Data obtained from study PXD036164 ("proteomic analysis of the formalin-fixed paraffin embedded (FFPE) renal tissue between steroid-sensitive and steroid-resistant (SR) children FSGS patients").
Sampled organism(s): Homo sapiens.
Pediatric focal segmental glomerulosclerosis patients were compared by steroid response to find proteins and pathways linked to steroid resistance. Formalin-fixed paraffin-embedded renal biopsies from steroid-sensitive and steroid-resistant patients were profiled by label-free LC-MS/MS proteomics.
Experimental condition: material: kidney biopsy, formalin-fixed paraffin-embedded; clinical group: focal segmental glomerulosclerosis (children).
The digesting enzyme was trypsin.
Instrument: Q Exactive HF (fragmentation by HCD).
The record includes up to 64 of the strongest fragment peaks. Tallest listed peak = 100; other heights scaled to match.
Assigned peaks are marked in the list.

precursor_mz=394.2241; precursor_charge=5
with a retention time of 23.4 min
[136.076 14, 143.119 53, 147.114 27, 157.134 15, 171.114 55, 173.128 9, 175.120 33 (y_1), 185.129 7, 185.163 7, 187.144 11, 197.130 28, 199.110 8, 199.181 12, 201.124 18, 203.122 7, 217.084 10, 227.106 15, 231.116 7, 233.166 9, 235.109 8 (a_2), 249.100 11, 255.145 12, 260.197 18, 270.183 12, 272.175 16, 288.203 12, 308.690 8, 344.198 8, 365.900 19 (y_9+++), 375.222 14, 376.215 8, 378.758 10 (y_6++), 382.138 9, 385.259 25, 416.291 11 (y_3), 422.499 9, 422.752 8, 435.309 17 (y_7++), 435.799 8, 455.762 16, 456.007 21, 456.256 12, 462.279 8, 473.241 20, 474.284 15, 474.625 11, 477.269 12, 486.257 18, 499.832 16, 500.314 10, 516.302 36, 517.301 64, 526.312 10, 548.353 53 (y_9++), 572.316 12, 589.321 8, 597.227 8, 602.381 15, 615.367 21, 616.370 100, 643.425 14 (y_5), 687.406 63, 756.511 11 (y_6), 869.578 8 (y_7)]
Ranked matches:
- FDEHQSKPEILNLVK(me)R, 0.40
Neutral mass: 1966.084 Da